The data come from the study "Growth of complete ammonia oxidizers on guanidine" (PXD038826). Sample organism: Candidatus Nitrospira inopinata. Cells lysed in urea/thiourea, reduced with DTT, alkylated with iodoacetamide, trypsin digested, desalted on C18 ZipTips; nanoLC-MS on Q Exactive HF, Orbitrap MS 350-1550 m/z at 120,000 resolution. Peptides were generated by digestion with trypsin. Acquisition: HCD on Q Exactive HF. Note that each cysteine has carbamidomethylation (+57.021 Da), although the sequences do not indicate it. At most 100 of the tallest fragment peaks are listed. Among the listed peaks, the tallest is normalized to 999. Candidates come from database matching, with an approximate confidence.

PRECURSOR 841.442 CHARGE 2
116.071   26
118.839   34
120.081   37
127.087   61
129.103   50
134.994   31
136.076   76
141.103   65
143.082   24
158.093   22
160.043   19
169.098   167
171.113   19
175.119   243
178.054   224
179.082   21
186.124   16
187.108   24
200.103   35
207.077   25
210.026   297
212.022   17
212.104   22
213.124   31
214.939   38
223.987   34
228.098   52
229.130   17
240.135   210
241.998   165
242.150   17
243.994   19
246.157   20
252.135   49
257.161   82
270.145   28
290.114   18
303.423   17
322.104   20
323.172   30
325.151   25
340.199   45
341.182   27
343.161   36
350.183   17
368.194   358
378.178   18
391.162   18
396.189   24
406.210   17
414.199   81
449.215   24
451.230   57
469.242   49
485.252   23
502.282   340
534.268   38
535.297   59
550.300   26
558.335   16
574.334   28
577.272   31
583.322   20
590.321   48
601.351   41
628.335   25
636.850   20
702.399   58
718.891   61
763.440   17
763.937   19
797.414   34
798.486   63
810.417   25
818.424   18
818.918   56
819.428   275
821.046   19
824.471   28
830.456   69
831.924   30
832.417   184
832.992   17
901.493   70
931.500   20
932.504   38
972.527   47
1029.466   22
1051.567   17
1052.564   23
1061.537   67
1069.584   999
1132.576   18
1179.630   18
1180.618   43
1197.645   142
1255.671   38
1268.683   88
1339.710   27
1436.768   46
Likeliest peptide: [Carbamyl]-TTPAAQPAAQTVPMVR
Probability: 0.85
Mods: carbamylation on the N-terminus | Elemental formula: C71H120N22O23S | Calculated mass: 1680.8617 Da | Explained intensity: 57% | Bond coverage: 12 of 15 | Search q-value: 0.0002 | Protein: NADH-quinone oxidoreductase (NITINOP_1374, A0A0S4KSQ8) | Residues: 2-17 | Observed mass: 1680.869 Da
Peak identities: {"175.12": "y1", "502.28": "y4", "601.35": "y5", "702.40": "y6", "830.46": "y7", "901.49": "y8", "972.53": "y9", "1069.58": "y10", "535.30": "y10^2", "1197.65": "y11", "1268.68": "y12", "1339.71": "y13", "1436.77": "y14", "718.89": "y14^2", "343.16": "b3", "414.20": "b4", "158.09": "y1-17", "257.16": "y2-17", "485.25": "y4-17", "1051.57": "y10-18", "1052.56": "y10-17", "1179.63": "y11-18", "590.32": "y11-18^2", "228.10": "b2-18", "325.15": "b3-18", "396.19": "b4-18", "141.10": "internal-PA-28", "143.08": "internal-AA", "169.10": "internal-PA", "200.10": "internal-AQ", "240.14": "internal-PAA", "252.14": "internal-TPA-18", "270.15": "internal-TPA", "341.18": "internal-TPAA", "368.19": "internal-PAAQ", "469.24": "internal-PAAQT"}